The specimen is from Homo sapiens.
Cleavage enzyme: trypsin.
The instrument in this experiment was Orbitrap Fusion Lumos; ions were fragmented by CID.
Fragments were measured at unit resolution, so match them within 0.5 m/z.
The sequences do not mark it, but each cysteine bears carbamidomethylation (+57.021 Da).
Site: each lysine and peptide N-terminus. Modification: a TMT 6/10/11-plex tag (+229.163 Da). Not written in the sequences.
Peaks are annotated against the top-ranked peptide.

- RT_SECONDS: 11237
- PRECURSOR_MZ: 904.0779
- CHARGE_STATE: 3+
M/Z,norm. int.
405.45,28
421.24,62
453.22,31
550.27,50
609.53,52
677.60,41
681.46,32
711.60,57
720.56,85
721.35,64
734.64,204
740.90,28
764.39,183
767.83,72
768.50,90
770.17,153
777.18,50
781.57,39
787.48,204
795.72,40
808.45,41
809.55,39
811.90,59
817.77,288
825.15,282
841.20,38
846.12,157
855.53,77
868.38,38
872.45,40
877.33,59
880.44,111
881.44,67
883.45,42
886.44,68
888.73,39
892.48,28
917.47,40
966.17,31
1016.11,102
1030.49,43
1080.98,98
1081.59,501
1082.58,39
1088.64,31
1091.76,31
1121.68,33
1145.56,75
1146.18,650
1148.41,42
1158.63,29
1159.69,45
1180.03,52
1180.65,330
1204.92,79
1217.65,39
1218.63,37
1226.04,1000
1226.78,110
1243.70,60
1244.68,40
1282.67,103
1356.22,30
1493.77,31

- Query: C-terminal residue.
  E, glutamate.

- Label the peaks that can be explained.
  y3 +CIE (421.24), y4 +E (550.27), y7 +HVM (917.47), y8 +I (1030.49), y9 +Q (1158.63), b5 (880.44), b10²⁺ (720.56), b14²⁺ (966.17), b16²⁺ +VM (1080.98), b17²⁺ +E (1145.56), b18²⁺ +C (1226.04), b5 M+1 (881.44)

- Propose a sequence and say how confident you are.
  CQYQAPDMDTLQIHVMECIE
Conf.: 0.99

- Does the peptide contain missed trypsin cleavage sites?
  None present.

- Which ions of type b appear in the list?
  b5, b10, b14, b16, b17 and b18.